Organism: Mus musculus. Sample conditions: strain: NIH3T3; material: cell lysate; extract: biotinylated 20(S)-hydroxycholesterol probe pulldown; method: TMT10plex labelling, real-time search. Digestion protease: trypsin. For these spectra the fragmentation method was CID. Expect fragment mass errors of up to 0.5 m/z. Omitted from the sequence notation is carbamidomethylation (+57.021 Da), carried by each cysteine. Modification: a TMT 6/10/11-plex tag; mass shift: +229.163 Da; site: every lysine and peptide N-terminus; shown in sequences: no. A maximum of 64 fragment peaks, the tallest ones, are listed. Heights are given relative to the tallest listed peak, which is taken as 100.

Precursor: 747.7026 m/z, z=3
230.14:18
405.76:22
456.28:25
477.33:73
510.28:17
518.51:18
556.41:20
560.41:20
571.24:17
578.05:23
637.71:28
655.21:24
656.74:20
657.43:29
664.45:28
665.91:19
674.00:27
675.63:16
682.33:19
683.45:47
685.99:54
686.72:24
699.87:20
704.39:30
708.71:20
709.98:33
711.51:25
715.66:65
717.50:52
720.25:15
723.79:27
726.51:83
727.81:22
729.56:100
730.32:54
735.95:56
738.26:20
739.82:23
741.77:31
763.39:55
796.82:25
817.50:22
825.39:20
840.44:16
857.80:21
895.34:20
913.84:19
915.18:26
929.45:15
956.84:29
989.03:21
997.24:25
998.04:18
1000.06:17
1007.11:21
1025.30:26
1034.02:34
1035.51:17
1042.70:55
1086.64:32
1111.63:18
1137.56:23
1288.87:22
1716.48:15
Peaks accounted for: [(763.39, "y7+"), (1086.64, "y10+"), (1288.87, "y12+"), (664.45, "b3+"), (477.33, "b6++"), (683.45, "b10++"), (739.82, "b11++"), (796.82, "b12++"), (825.39, "b13++"), (1034.02, "b17++"), (1137.56, "b8-H2O+"), (1025.30, "b17-H2O++"), (741.77, "precursor-H2O+++")]
What it could be:
1. DRYSSDTTPLLNGSSQDR (very high)
Calculated monoisotopic mass: 2240.0872 Da | Precursor mass error: -0.6 ppm | Intensity explained: 23% | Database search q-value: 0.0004 | Neutral mass: 2240.086 Da